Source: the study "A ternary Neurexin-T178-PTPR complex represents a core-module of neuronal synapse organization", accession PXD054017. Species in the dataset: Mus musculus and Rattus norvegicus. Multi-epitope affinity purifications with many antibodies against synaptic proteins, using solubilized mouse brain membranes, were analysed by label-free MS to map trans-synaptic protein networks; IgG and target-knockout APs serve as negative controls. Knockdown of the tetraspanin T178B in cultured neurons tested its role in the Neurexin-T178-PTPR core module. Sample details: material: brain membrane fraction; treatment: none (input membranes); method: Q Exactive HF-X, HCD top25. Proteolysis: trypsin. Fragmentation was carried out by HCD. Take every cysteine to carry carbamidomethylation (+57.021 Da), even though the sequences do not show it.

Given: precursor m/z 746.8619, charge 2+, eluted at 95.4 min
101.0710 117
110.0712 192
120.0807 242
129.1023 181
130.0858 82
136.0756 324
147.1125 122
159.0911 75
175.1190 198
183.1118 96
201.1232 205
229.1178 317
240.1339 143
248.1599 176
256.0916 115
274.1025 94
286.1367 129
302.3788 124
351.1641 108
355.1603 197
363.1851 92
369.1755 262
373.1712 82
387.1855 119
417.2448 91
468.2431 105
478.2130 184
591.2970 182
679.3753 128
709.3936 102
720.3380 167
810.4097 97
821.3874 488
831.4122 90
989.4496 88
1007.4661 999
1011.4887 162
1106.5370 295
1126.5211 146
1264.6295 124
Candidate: LDGTVWTEIDDTK (high)
Modifications: none
Error: -0.0 ppm
Explained intensity: 63%
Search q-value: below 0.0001
Precursor neutral mass: 1491.709 Da
Residues the ladder does not order: L1-D2
Labelled peaks:
* 129.1023 = y1-18
* 130.0858 = y1-17
* 147.1125 = y1
* 159.0911 = imm(W)
* 201.1232 = a2
* 229.1178 = b2
* 248.1599 = y2
* 256.0916 = DGT-18 internal
* 274.1025 = DGT internal
* 286.1367 = b3
* 363.1851 = y3
* 369.1755 = b4-18
* 373.1712 = DGTV internal
* 387.1855 = b4
* 468.2431 = b5-18
* 478.2130 = y4
* 591.2970 = y5
* 720.3380 = y6
* 821.3874 = y7
* 989.4496 = y8-18
* 1007.4661 = y8
* 1106.5370 = y9
Apparently also in the isolation window: FGYDSNMYVLER/2 at m/z 747.34, with y1 175.1190, y3 417.2448, y5 679.3753, y6 810.4097, y8 1011.4887, y9 1126.5211